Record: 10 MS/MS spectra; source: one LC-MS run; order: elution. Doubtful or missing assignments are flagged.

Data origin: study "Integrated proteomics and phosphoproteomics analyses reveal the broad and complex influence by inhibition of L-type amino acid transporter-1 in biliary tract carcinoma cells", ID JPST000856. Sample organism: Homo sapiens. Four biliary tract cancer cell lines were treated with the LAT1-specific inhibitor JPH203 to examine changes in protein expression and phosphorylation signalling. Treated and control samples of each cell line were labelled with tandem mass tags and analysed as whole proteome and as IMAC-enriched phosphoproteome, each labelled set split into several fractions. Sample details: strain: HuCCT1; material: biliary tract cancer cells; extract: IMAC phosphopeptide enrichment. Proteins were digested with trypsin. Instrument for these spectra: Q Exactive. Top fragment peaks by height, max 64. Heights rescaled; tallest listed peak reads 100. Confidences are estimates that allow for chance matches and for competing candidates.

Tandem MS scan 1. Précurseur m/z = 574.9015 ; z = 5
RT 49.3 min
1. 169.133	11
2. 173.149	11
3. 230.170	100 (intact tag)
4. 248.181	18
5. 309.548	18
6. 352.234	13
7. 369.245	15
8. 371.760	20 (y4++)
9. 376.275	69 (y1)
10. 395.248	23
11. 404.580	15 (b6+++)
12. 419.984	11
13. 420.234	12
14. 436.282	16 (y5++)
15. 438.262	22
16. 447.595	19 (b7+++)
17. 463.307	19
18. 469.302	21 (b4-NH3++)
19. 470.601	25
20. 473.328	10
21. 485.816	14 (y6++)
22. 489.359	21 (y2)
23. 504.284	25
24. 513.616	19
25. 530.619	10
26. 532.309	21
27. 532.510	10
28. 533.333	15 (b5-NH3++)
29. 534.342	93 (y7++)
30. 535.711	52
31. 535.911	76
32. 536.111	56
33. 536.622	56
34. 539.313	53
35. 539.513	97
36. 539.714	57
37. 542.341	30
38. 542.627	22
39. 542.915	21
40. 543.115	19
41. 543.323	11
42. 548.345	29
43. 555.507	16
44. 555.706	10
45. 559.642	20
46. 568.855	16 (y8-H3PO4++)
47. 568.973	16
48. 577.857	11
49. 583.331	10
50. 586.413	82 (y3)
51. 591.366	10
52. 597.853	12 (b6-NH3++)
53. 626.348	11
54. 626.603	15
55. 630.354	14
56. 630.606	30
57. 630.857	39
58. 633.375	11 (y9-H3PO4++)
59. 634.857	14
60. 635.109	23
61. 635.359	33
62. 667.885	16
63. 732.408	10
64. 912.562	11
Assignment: [TMT6plex]-RPNK[TMT6plex]QEES[Phospho]ES[Phospho]PVERPLK[TMT6plex] (0.99)

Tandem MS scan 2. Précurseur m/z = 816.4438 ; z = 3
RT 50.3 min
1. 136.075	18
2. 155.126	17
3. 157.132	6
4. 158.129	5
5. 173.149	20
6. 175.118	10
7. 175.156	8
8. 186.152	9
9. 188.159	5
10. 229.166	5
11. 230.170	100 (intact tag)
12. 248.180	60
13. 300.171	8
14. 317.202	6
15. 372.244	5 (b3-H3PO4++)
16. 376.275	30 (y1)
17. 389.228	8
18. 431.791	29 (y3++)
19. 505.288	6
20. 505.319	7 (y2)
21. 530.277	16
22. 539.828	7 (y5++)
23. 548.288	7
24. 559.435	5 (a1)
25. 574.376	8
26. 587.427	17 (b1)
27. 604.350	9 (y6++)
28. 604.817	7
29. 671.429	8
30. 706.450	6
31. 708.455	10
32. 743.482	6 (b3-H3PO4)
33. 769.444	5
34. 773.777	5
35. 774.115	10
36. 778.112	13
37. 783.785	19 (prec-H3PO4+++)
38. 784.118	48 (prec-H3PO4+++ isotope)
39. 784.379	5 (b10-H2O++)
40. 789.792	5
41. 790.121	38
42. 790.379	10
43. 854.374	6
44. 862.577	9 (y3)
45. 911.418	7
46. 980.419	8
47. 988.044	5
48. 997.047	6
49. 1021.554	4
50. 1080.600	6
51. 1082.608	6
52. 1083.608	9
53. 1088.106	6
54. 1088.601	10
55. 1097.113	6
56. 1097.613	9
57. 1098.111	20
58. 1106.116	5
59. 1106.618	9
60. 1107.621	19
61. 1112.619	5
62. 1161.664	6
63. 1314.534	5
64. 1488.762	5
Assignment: [TMT6plex]-K[TMT6plex]SS[Phospho]LGNDETDK[TMT6plex]EK[TMT6plex] (0.70); alternatively [TMT6plex]-K[TMT6plex]S[Phospho]SLGNDETDK[TMT6plex]EK[TMT6plex] (0.25)

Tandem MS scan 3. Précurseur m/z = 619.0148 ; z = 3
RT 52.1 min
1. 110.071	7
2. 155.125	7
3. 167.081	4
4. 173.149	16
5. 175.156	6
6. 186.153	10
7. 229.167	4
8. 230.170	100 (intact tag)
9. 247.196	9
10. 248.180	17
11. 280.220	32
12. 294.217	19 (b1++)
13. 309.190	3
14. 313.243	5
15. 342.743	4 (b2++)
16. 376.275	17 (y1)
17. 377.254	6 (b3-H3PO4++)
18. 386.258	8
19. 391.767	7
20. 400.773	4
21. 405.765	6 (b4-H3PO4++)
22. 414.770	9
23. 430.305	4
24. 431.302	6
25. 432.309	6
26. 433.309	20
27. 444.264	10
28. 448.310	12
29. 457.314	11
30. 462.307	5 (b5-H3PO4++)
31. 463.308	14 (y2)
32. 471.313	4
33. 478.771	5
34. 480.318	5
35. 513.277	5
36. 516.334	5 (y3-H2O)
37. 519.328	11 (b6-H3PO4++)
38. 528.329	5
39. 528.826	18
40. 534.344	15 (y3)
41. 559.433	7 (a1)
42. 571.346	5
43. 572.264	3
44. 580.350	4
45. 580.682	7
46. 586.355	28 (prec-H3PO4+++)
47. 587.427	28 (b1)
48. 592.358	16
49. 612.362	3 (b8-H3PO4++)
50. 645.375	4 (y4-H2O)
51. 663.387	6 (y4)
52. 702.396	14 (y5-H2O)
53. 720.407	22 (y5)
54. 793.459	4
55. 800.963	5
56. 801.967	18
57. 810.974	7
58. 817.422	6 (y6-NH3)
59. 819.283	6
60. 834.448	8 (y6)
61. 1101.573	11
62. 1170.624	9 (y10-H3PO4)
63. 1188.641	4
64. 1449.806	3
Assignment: [TMT6plex]-K[TMT6plex]PS[Phospho]GLNGEASK[TMT6plex] (0.99)

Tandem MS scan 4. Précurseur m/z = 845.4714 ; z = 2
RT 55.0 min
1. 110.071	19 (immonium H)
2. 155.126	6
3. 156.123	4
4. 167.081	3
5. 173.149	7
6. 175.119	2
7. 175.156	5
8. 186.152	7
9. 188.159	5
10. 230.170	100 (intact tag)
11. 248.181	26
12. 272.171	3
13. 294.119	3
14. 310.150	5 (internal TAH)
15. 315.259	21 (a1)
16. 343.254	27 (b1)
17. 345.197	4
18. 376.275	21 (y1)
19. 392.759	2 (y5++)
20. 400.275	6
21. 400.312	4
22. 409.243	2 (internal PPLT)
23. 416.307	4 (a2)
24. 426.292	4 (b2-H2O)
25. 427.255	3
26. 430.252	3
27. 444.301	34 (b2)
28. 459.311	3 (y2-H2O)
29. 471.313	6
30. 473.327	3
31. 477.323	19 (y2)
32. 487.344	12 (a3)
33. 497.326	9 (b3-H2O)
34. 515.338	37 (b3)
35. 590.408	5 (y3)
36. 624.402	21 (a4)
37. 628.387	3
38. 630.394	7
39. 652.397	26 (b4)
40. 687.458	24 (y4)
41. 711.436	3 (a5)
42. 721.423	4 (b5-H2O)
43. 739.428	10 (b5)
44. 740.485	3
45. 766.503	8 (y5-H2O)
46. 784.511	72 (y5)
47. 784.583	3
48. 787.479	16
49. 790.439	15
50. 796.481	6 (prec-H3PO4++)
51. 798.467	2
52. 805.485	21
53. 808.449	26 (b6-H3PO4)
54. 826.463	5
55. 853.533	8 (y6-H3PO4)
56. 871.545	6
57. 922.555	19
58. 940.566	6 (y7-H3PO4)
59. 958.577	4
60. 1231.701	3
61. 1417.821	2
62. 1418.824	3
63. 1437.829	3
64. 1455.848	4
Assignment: [TMT6plex]-ITAHSS[Phospho]PPLTK[TMT6plex] (0.98)

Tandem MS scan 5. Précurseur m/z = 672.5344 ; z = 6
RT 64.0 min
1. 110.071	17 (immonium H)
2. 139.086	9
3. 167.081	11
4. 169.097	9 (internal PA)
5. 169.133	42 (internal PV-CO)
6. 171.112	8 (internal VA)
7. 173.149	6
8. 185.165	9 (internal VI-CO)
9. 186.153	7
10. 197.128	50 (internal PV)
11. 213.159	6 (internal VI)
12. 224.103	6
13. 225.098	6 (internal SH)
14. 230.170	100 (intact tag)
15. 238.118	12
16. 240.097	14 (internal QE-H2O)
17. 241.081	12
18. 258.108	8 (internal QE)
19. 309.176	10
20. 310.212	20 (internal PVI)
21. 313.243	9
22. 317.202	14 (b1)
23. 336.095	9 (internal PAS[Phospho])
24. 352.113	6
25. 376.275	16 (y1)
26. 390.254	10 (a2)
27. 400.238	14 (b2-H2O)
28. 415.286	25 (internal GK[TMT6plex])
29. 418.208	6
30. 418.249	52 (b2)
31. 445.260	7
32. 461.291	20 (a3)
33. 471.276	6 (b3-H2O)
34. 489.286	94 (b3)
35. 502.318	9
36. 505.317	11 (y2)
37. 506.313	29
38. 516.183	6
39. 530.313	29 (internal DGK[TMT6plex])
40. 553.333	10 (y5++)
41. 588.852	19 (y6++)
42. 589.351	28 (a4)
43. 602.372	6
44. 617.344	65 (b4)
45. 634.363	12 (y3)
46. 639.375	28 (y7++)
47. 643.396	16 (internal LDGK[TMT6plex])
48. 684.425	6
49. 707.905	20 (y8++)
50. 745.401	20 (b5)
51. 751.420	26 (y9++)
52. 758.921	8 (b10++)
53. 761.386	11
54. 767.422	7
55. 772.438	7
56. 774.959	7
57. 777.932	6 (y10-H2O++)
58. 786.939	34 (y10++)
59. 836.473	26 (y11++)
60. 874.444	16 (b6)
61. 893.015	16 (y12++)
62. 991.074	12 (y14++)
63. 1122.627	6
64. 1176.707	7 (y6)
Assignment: [TMT6plex]-STAQQELDGK[TMT6plex]PAS[Phospho]PTPVIVASHTANK[TMT6plex]EEK[TMT6plex] (0.60); alternatively [TMT6plex]-STAQQELDGK[TMT6plex]PASPT[Phospho]PVIVASHTANK[TMT6plex]EEK[TMT6plex] (0.40)

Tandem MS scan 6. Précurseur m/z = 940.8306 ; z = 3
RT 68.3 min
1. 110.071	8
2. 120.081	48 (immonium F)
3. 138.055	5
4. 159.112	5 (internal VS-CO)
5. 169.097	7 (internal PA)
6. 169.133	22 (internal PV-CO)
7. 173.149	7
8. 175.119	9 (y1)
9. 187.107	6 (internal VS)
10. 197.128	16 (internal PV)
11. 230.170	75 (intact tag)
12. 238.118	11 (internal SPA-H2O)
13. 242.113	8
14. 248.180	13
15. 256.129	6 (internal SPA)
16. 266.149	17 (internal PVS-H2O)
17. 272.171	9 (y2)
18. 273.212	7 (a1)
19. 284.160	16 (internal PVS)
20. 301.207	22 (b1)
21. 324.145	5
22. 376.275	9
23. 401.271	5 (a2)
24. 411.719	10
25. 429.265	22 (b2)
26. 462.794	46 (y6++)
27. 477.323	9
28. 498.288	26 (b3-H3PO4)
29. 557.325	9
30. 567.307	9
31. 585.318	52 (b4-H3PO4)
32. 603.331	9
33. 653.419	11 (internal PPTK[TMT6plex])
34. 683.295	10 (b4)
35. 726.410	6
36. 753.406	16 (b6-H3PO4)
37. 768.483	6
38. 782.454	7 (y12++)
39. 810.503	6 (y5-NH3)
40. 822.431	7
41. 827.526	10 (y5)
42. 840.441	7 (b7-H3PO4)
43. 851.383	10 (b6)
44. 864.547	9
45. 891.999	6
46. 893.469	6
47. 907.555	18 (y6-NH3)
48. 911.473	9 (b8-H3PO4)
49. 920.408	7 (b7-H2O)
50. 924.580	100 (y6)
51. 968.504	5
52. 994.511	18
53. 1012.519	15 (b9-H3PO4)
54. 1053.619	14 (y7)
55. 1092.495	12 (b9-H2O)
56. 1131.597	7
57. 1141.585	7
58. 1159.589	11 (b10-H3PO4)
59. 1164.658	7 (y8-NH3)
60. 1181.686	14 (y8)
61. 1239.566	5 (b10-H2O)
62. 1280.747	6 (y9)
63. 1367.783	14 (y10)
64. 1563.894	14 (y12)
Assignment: [TMT6plex]-AQS[Phospho]SPASATFPVSVQEPPTK[TMT6plex]PR (0.50); alternatively [TMT6plex]-AQSS[Phospho]PASATFPVSVQEPPTK[TMT6plex]PR (0.45)

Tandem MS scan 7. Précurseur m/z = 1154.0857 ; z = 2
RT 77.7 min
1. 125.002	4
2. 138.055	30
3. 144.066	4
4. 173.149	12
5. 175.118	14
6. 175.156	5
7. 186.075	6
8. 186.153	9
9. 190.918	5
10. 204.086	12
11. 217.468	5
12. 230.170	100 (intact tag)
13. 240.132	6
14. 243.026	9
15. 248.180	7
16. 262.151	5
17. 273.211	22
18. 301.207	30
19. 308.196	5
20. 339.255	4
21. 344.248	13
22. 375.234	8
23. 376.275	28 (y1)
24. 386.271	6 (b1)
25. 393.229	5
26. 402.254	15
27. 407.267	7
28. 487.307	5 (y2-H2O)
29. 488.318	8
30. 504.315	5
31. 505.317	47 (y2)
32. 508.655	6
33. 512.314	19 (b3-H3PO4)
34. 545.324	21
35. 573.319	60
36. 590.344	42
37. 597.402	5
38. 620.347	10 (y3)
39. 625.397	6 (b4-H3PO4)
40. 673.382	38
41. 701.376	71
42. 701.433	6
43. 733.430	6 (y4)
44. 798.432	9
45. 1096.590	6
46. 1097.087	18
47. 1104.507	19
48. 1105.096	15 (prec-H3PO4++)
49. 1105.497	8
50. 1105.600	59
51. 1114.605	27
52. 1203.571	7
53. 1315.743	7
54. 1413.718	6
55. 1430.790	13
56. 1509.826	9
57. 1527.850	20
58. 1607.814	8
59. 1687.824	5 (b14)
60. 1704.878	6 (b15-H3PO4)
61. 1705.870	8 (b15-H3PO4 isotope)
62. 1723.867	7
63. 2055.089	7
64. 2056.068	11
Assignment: [TMT6plex]-RGS[Phospho]ISSMSSVSSVLDEK[TMT6plex] (0.40); alternatively [TMT6plex]-RGSIS[Phospho]SMSSVSSVLDEK[TMT6plex] (0.10); alternatively [TMT6plex]-RGSISS[Phospho]MSSVSSVLDEK[TMT6plex] (0.10); alternatively [TMT6plex]-RGSISSMS[Phospho]SVSSVLDEK[TMT6plex] (0.10); alternatively something else (0.30)

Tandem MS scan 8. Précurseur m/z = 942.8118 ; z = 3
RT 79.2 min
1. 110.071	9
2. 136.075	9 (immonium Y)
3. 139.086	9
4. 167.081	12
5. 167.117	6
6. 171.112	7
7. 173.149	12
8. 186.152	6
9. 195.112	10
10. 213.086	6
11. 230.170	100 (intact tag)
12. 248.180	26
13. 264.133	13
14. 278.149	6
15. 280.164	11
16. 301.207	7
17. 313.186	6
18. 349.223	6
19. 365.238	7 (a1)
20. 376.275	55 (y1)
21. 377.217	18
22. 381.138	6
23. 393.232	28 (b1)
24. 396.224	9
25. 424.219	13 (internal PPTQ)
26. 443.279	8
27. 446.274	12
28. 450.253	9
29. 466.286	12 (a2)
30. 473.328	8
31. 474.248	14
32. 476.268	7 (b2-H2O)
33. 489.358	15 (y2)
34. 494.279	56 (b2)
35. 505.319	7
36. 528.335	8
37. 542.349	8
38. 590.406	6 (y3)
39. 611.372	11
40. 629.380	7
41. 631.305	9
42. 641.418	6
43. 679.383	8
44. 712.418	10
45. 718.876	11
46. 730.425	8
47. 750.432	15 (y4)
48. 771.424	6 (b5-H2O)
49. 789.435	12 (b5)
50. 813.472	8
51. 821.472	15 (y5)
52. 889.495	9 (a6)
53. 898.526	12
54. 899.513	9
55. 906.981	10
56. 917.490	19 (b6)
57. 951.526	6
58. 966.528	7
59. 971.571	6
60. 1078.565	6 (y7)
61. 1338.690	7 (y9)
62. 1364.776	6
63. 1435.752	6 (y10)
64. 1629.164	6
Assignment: [TMT6plex]-YTPPTQPPIS[Phospho]PPYQEAC[Carbamidomethyl]TLK[TMT6plex] (0.98)

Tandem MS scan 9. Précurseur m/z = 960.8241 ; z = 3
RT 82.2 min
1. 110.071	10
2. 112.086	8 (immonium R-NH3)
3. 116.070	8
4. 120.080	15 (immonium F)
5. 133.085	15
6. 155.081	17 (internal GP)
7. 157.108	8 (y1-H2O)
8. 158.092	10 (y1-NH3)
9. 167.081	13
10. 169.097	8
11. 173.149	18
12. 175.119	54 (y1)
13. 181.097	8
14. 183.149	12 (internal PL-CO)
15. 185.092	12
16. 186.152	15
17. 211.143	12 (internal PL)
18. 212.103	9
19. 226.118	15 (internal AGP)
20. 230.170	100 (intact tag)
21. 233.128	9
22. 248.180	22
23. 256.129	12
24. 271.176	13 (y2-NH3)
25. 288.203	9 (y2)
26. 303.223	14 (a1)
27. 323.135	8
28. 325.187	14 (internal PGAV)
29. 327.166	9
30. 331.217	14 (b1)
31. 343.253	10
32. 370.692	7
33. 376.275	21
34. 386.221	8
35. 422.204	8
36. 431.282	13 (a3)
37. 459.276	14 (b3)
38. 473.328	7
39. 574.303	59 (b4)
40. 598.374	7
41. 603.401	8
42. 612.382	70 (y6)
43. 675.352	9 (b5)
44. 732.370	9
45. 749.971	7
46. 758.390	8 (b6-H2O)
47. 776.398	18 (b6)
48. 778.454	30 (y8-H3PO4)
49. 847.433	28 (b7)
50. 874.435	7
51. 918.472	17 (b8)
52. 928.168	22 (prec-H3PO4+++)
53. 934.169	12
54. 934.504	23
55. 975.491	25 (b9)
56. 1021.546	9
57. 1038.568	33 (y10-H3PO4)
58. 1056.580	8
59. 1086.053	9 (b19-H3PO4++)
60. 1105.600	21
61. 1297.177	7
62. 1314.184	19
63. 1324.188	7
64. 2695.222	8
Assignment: [TMT6plex]-TGADTTAAGPLFQQRPYPS[Phospho]PGAVLR (0.99)

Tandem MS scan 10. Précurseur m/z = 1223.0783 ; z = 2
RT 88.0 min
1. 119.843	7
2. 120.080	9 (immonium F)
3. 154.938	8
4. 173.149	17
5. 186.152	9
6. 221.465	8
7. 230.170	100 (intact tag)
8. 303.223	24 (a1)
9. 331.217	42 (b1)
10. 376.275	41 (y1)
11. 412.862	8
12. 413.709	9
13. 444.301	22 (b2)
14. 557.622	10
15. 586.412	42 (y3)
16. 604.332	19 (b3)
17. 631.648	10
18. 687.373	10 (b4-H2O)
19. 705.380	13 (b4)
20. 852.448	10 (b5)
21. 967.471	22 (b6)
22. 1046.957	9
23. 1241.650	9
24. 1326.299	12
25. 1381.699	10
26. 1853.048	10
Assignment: [TMT6plex]-TIC[Carbamidomethyl]TFDSSGFESMS[Phospho]PIK[TMT6plex] (0.60); alternatively [TMT6plex]-TIC[Carbamidomethyl]TFDSSGFES[Phospho]MSPIK[TMT6plex] (0.15); alternatively [TMT6plex]-TIC[Carbamidomethyl]TFDS[Phospho]SGFESMSPIK[TMT6plex] (0.10); alternatively [TMT6plex]-TIC[Carbamidomethyl]TFDSS[Phospho]GFESMSPIK[TMT6plex] (0.10)